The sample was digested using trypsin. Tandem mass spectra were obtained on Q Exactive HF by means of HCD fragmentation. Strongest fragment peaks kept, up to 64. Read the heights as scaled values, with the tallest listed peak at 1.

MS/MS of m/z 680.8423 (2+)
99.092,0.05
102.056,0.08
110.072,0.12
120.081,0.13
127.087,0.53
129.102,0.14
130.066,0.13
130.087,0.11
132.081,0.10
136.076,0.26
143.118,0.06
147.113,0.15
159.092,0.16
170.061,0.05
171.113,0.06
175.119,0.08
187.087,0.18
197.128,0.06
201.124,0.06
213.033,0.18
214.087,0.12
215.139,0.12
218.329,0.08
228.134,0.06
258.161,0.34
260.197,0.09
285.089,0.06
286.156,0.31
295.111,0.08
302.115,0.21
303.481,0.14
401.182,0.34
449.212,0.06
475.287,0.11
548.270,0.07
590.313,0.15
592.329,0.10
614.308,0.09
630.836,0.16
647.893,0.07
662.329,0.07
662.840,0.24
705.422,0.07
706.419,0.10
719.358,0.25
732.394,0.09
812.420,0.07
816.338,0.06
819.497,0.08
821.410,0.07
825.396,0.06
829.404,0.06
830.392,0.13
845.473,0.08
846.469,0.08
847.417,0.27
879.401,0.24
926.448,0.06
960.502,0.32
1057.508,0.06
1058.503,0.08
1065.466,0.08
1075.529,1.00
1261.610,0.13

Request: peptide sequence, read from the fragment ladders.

In neutral form, the 2+ precursor at m/z 680.8423 has a mass of 1359.670 Da.

With water plus a proton (19.018) as the starting point, the y ladder from the C-terminus reads:
y1 147.113: +128.095 = K
y2 260.197: +113.084 = L/I
y4 475.287: +215.090 = perhaps N + T, or Q + S (order unknown)
y5 590.313: +115.026 = D
y6 719.358: +129.045 = E
y7 847.417: +128.059 = Q
y8 960.502: +113.085 = L/I
y9 1075.529: +115.027 = D
y10 1261.610: +186.081 = W
From the last y ion up to MH+: 99.07 = V

We read the b series from the N-terminus, starting from a proton (1.007):
b2 286.156: +285.149 = perhaps E + R, or V + W (order unknown)
b3 401.182: +115.026 = D

From these steps alone: VWDLQED<gap 215.090>LK. Each L may be isoleucine.

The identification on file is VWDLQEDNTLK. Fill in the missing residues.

The gap of 215.090 is NT, calculated 215.091.
Total: 1359.667 Da calculated, 1359.670 Da from the precursor.

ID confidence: 0.99
Fragment ions: 1075.529 is y(9) | 258.161 is a(2) | 401.182 is b(3) | 960.502 is y(8) | 286.156 is b(2) | 847.417 is y(7) | 719.358 is y(6) | 302.115 is internal-WD | 159.092 is W immonium | 590.313 is y(5) | 147.113 is y(1) | 129.102 is y(1)-H2O | 1261.610 is y(10) | 830.392 is y(7)-NH3 | 215.139 is internal-TL | 475.287 is y(4) | 130.087 is y(1)-NH3 | 260.197 is y(2) | 1058.503 is y(9)-NH3 | 102.056 is E immonium | 829.404 is y(7)-H2O | 197.128 is internal-TL-H2O | 1057.508 is y(9)-H2O